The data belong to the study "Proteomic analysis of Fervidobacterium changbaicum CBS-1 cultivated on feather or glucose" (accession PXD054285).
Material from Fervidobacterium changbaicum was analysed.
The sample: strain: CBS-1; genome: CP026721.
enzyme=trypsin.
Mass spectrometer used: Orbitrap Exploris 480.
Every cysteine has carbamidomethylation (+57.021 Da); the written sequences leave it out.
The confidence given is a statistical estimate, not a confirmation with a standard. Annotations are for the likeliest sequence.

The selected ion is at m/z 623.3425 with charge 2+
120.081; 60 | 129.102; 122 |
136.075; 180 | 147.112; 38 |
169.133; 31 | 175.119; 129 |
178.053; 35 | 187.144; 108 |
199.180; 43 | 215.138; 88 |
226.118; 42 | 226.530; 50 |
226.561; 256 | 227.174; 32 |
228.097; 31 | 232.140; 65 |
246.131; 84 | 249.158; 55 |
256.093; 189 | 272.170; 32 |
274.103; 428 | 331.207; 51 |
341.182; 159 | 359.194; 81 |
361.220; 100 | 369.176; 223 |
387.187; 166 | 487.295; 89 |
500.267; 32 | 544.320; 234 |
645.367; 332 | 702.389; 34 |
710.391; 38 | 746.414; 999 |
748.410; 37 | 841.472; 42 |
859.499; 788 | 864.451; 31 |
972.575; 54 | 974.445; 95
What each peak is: 175.12 -> y1 +R | 232.14 -> y2 +G | 331.21 -> y3 +V | 487.30 -> y5 +GV | 544.32 -> y6 +G | 645.37 -> y7 +T | 746.41 -> y8 +T | 859.50 -> y9 +I | 972.58 -> y10 +I | 274.10 -> b3 +GDT | 387.19 -> b4 +I | 500.27 -> b5 +I | 256.09 -> b3-H2O | 369.18 -> b4-H2O | 359.19 -> a4 | 187.14 -> internal TI-CO | 199.18 -> internal II-CO | 215.14 -> internal TI | 227.17 -> internal II
Best candidate: GDTIITTGGVVGR
Confidence in the match: confident
Modifications: none; Theoretical neutral mass: 1244.6725 Da; Precursor mass error: -1.6 ppm; Cleavages seen: 9 of 12; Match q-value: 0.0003; Protein's organism: Fervidobacterium changbaicum; Measured neutral mass: 1244.670 Da